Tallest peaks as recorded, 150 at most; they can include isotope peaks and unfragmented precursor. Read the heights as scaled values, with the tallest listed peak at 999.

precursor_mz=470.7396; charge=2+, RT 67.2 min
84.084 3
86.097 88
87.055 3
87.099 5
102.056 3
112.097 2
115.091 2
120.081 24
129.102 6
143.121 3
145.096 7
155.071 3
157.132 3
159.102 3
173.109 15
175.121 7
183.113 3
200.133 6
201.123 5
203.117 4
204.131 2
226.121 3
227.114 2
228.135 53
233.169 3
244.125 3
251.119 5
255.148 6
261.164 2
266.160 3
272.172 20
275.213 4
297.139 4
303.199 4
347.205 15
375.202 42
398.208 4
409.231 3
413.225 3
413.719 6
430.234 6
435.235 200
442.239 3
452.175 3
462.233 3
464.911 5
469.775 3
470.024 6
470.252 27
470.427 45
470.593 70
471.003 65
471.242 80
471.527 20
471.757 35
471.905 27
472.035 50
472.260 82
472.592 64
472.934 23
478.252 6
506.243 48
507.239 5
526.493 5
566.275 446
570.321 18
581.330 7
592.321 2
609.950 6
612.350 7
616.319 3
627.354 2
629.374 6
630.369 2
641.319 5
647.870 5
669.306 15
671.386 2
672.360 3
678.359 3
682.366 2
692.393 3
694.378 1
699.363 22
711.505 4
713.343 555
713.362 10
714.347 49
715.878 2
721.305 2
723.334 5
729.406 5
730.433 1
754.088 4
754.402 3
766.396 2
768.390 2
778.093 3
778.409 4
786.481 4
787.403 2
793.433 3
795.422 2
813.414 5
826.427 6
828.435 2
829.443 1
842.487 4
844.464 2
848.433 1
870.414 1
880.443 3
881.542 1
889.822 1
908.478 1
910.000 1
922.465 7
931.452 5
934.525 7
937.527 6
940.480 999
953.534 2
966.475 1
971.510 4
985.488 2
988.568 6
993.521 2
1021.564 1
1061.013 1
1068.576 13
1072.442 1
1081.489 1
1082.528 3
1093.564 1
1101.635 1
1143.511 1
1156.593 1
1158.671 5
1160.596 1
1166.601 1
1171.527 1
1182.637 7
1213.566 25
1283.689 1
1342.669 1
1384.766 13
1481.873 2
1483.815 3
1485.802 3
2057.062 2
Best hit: GGLFMYPR
Assignment confidence: 99%
Modifications: none
Elemental formula: C44H65N11O10S
Error: +1.1 ppm
Protein's organism: Pseudomonas fluorescens
Neutral mass: 939.465 Da
Stretches of unproven order: none
Labelled peaks:
86.097  L/I immonium
87.055  a2
87.099  L/I immonium isotope
120.081  F immonium
175.121  y1
228.135  b3
255.148  y2-NH3
272.172  y2
347.205  a4
375.202  b4
413.719  y6++
435.235  y3
506.243  b5
566.275  y4
669.306  b6
713.343  y5
714.347  y5 isotope
826.427  y6

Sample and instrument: Derived from Pseudomonas fluorescens. Sample details: material: cells; medium: BHI broth; time: 24 h growth; extract: whole-cell lysate, tryptic digest. Proteolysis: trypsin. The instrument in this experiment was TripleTOF 6600.